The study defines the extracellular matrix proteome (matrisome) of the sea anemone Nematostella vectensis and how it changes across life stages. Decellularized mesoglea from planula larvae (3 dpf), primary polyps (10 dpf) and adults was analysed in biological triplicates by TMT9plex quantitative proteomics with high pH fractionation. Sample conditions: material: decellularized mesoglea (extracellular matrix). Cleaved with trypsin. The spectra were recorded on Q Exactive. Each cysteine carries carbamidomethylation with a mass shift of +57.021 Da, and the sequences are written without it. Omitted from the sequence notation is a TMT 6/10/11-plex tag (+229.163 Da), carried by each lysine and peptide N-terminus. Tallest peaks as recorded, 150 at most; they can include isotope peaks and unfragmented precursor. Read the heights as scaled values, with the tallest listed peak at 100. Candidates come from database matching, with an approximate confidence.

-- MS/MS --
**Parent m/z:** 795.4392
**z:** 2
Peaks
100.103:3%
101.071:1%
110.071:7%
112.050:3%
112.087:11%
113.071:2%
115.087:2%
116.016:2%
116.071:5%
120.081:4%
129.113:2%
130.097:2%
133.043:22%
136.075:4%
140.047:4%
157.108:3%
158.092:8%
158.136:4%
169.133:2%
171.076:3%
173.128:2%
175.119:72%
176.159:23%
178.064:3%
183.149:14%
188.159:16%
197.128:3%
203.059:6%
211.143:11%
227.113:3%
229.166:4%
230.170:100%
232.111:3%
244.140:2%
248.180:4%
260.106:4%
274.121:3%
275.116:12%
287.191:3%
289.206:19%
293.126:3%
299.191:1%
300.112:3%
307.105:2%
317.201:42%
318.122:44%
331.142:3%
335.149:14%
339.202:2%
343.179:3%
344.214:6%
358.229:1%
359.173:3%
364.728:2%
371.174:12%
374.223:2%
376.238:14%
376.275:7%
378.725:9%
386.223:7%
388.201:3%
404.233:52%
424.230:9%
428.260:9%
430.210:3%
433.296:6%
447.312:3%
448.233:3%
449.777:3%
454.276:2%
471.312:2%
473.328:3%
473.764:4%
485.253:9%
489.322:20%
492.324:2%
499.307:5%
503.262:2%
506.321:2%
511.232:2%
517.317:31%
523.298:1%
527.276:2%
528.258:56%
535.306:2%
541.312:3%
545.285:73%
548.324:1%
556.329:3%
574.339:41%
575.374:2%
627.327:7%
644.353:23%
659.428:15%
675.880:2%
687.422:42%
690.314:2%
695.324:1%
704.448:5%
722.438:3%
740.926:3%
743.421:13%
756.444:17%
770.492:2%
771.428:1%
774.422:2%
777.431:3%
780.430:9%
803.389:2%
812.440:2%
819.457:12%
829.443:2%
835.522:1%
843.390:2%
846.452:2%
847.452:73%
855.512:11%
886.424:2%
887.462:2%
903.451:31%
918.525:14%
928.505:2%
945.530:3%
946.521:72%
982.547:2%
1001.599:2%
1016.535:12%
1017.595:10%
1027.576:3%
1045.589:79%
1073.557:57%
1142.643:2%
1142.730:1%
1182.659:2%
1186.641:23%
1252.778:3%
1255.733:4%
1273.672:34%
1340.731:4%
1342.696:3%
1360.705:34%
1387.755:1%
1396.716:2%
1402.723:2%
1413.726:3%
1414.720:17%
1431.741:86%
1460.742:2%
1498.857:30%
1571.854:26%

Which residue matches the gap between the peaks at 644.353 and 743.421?
The gap comes to 99.068. The residue that fits is valine (V), residue mass 99.068.

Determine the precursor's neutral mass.
1588.864 Da, which is the difference m/z − 1.00728 multiplied by 2.

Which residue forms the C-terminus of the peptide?
R = arginine.

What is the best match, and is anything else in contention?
{"SSLGLCVVPICR": "99%"}

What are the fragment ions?
112.087 R-NH3 immonium
129.113 R immonium
133.043 C(cam) immonium
157.108 y1-H2O
158.092 y1-NH3
169.133 VP-CO internal
175.119 y1
183.149 PI-CO internal
197.128 VP internal
211.143 PI internal
230.170 tag ion
232.111 CV-CO internal
260.106 CV internal
274.121 LC internal
289.206 a1
317.201 b1
318.122 y2-NH3
331.142 GLC internal
335.149 y2
359.173 CVV internal
371.174 PIC internal
376.238 a2
386.223 b2-H2O
404.233 b2
430.210 GLCV internal
448.233 y3
489.322 a3
499.307 b3-H2O
517.317 b3
527.276 y4-H2O
528.258 y4-NH3
545.285 y4
556.329 b4-H2O
574.339 b4
627.327 y5-NH3
644.353 y5
659.428 a5
687.422 b5
743.421 y6
819.457 a6
829.443 b6-H2O
847.452 b6
886.424 y7-NH3
903.451 y7
918.525 a7
928.505 b7-H2O
946.521 b7
1016.535 y8
1017.595 a8
1027.576 b8-H2O
1045.589 b8
1073.557 y9
1142.643 b9
1186.641 y10
1255.733 b10
1273.672 y11

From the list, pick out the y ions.
y1, y2, y3, y4, y5, y6, y7, y8, y9, y10 and y11.

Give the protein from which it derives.
EGF-like domain-containing protein (NEMVEDRAFT_v1g24372, A7SBY7), residues 20 to 31.